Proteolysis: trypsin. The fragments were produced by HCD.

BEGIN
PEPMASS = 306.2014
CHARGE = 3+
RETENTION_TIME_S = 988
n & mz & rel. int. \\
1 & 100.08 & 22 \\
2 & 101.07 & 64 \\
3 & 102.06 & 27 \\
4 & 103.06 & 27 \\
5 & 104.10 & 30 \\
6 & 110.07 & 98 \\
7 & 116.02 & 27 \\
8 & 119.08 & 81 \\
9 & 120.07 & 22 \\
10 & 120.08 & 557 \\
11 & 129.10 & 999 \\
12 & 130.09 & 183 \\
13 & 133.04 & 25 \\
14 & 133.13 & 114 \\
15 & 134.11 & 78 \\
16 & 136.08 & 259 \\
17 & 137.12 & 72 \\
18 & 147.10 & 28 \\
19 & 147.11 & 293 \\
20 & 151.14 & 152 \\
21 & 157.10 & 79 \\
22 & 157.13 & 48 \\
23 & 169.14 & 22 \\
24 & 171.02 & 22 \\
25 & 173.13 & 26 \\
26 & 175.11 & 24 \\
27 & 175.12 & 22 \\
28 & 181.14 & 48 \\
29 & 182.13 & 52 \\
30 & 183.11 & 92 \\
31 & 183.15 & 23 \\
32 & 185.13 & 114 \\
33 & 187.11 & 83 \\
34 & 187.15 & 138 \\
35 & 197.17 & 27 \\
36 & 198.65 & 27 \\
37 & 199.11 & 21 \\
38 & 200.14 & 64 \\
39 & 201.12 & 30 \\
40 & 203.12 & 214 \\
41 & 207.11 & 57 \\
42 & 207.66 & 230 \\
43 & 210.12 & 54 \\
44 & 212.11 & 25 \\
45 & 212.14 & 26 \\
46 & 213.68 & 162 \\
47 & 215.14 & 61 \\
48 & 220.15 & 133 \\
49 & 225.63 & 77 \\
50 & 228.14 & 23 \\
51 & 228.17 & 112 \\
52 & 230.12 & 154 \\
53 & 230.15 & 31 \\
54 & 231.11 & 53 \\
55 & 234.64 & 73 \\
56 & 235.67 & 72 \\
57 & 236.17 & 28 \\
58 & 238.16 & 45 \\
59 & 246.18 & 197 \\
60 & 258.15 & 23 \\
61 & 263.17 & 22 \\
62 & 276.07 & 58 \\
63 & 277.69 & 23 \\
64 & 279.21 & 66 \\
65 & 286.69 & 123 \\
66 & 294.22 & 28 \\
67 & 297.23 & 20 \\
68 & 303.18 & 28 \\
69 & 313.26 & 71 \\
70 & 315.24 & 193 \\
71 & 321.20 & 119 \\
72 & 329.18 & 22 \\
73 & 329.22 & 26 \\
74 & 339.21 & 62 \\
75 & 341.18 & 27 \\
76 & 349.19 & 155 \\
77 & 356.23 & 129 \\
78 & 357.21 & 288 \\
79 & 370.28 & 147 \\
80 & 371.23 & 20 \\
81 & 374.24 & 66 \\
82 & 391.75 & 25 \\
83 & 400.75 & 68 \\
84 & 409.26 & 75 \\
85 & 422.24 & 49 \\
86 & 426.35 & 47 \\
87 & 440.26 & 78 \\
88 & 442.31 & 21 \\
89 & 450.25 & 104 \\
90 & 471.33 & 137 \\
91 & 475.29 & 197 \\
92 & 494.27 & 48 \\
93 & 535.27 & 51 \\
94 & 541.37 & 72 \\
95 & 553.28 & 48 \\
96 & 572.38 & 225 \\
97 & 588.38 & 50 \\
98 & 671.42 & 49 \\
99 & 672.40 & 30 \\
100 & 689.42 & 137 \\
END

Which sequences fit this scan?
#1 VKTITQVK, 99%

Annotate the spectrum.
[(129.10, "y(1)-H2O"), (147.11, "y(1)"), (357.21, "y(3)-NH3"), (246.18, "y(2)"), (475.29, "y(4)"), (130.09, "y(1)-NH3"), (689.42, "y(6)"), (356.23, "y(3)-H2O"), (228.17, "b(2)"), (409.26, "y(7)^2"), (400.75, "y(7)-NH3^2"), (374.24, "y(3)"), (101.07, "imm(Q)"), (588.38, "y(5)"), (671.42, "b(6)"), (672.40, "y(6)-NH3"), (329.22, "b(3)"), (263.17, "b(5)-H2O^2"), (442.31, "b(4)")]

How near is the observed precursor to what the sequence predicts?
Referenced to the computed m/z of 306.1990, the error is +7.7 ppm.

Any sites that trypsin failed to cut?
Missed cleavage count: 1; located after K2.